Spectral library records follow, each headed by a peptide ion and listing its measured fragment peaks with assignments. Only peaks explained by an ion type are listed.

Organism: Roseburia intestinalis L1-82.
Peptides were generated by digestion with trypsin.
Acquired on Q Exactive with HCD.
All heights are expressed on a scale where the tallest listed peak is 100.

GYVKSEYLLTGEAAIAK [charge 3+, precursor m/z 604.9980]
129.102/84.23 y_1-H2O
130.086/14.11 y_1-NH3
136.076/86.04 immonium Y
147.113/26.68 y_1
159.076/15.56 int(TG)
187.071/12.50 int(GE)
187.144/13.38 int(LT-CO)
193.097/38.11 a_2
200.139/15.22 y_2-H2O
201.087/9.22 int(EA)
201.123/7.68 y_2-NH3
215.139/14.05 int(LT)
217.082/9.53 int(SE)
218.150/42.14 y_2
221.092/25.00 b_2
228.170/10.68 int(VK)
256.165/7.50 int(AAI)
258.108/23.35 int(GEA)
288.119/12.98 int(TGE)
320.160/8.89 b_3
329.145/32.40 int(GEAA)
331.234/29.08 y_3
359.155/10.80 int(TGEA)
380.145/21.56 int(SEY)
380.714/7.89 y_8++
402.270/17.05 y_4
473.308/26.68 y_5
493.229/11.13 int(SEYL)
508.240/16.82 int(KSEY)
602.351/17.92 y_6
659.371/86.77 y_7
664.328/18.33 b_6
760.419/100.00 y_8
799.395/9.21 a_7
809.378/8.42 b_7-H2O
827.392/62.45 b_7
855.493/9.22 y_9-H2O
873.503/26.64 y_9
912.481/9.84 a_8
922.473/8.44 b_8-H2O
940.477/54.88 b_8
1053.561/9.44 b_9
P(correct): 0.99

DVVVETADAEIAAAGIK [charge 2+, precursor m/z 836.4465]
129.102/5.16 y_1-H2O
130.086/3.22 y_1-NH3
147.113/7.13 y_1
171.149/14.70 int(VV-CO)
187.071/2.28 int(AD)
187.108/48.95 a_2
199.144/15.50 int(VV)
201.123/6.22 int(VE-CO)
215.102/100.00 b_2
229.118/11.48 int(VE)
260.197/2.27 y_2
271.140/2.28 int(AAAG)
288.119/2.65 int(TAD)
296.160/2.25 b_3-H2O
312.155/4.61 int(VET-H2O)
314.171/79.49 b_3
316.114/2.98 int(DAE)
317.218/10.65 y_3
328.186/5.12 int(VVE)
330.165/3.81 int(VET)
385.208/2.95 int(AEIA)
388.255/14.11 y_4
413.239/13.98 b_4
459.292/15.49 y_5
530.329/17.74 y_6
542.281/2.92 b_5
643.413/11.79 y_7
772.455/10.38 y_8
843.492/14.09 y_9
958.519/24.06 y_10
1029.557/20.69 y_11
1130.604/28.59 y_12
1241.636/6.90 y_13-H2O
1259.647/28.98 y_13
1358.716/16.60 y_14
P(correct): 0.99

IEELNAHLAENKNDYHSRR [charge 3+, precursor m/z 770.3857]
175.119/33.76 y_1
209.103/4.74 int(AH)
215.139/80.91 a_2
223.155/5.20 int(HL-CO)
225.123/3.07 b_2-H2O
228.134/5.60 int(LN)
231.097/4.92 int(EE-CO)
241.082/5.81 int(EE-H2O)
243.134/100.00 b_2
251.150/8.90 int(HL)
259.092/15.82 int(EE)
299.171/5.24 int(LNA)
322.187/5.36 int(AHL)
323.146/6.81 int(NAH)
339.166/6.88 int(ELN-H2O)
357.176/5.87 int(ELN)
359.690/33.89 y_5++
372.176/57.81 b_3
401.225/3.03 y_3-NH3
418.251/3.11 y_3
436.229/5.81 int(LNAH)
485.262/5.80 b_4
595.295/10.42 y_9++
646.661/7.52 y_16+++
646.994/10.40 y_16+++ iso1
689.676/5.23 y_17+++
690.010/8.02 y_17+++ iso1
695.334/23.71 y_11++
718.373/20.63 y_5
732.688/6.55 y_18+++
743.368/5.50 y_12-NH3++
751.876/33.72 y_12++
779.404/7.23 a_7
807.398/3.03 b_7
811.896/6.28 y_13-NH3++
812.394/8.79 y_13-NH3++ iso1
820.406/52.10 y_13++
847.413/8.63 y_14-NH3++
855.924/27.17 y_14++
904.433/10.70 y_15-NH3++
912.946/47.73 y_15++
969.488/18.63 y_16++
1025.004/7.12 y_17-H2O++
1025.498/12.50 y_17-NH3++
1034.010/36.45 y_17++
1089.519/4.96 y_18-H2O++
1090.019/7.34 y_18-NH3++
1098.530/22.81 y_18++
1172.556/4.92 y_9-NH3
1372.635/4.93 y_11-NH3
1591.768/5.37 b_14
P(correct): 0.99

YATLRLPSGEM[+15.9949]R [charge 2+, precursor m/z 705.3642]
112.087/1.76 immonium R-NH3
136.076/6.65 immonium Y
158.092/1.49 y_1-NH3
175.119/5.44 y_1
207.112/3.58 a_2
235.107/3.51 b_2
258.156/11.75 y_2-CH4SO
318.144/1.15 b_3-H2O
322.154/4.38 y_2
336.155/2.28 b_3
605.341/2.17 b_5
628.305/3.55 y_6-CH4SO
673.364/100.00 parent-CH4SO++
692.300/2.43 y_6
696.360/2.27 parent-H2O++
718.423/1.10 b_6
741.388/2.23 y_7-CH4SO
805.388/1.06 y_7
1088.573/7.45 b_10
P(correct): 0.99

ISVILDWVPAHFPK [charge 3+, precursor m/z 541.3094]
120.081/39.21 immonium F
129.102/18.48 y_1-H2O
130.086/6.63 y_1-NH3
147.113/10.05 y_1
159.092/40.19 immonium W
159.113/14.37 int(SV-CO)
169.133/4.10 int(VP-CO)
173.128/23.72 a_2
183.113/8.91 b_2-H2O
185.165/24.11 int(VI-CO)
187.108/22.78 int(SV)
197.128/5.03 int(VP)
199.180/14.27 int(IL-CO)
201.123/23.67 b_2
213.160/15.47 int(VI)
226.155/3.63 y_2-H2O
227.175/13.56 int(IL)
229.118/7.26 int(LD)
244.165/13.94 y_2
257.140/6.48 int(HF-CO)
274.118/6.67 int(DW-CO)
282.181/26.88 b_3-H2O
285.134/12.56 int(HF)
300.191/28.15 b_3
302.113/12.55 int(DW)
306.156/23.67 int(PAH)
342.202/14.07 int(ILD)
348.695/20.13 y_6++
385.281/4.50 a_4
391.233/13.02 y_3
395.265/4.57 b_4-H2O
401.182/3.77 int(DWV)
413.277/9.41 b_4
415.196/12.19 int(LDW)
453.224/44.46 int(PAHF)
514.266/4.10 int(LDWV)
528.294/12.85 y_4
599.331/4.76 y_5
641.386/3.96 b_6
696.382/100.00 y_6
795.449/15.14 y_7
981.531/9.09 y_8
1096.557/16.25 y_9
1209.640/9.87 y_10
P(correct): 0.99

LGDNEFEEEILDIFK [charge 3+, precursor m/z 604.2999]
129.102/32.93 y_1-H2O
130.086/19.40 y_1-NH3
147.113/41.46 y_1
171.113/7.31 b_2
199.180/15.69 int(IL-CO)
201.123/20.48 int(LD-CO)
215.139/7.03 int(EI-CO)
226.082/5.88 int(NE-H2O)
227.175/13.28 int(IL)
229.118/32.91 int(LD)
231.098/5.95 int(EE-CO)
233.165/6.40 int(IF-CO)
241.082/33.18 int(EE-H2O)
243.134/11.66 int(EI)
244.093/16.10 int(NE)
259.092/28.56 int(EE)
261.160/5.94 int(IF)
276.170/17.59 y_2-H2O
277.117/26.22 int(EF)
286.140/12.06 b_3
287.097/9.78 int(GDN)
294.181/100.00 y_2
342.202/63.18 int(ILD)
359.119/6.41 int(DNE)
391.161/6.38 int(NEF)
400.183/11.18 b_4
407.264/34.52 y_3
416.141/12.99 int(GDNE)
471.245/17.31 int(EILD)
501.230/6.31 a_5
512.198/19.24 b_5-NH3
522.292/71.34 y_4
529.225/28.96 b_5
635.376/99.27 y_5
676.292/11.20 b_6
748.461/57.57 y_6
805.336/7.08 b_7
877.504/23.55 y_7
1006.545/25.90 y_8
1063.413/13.99 b_9
1135.584/12.14 y_9
P(correct): 0.99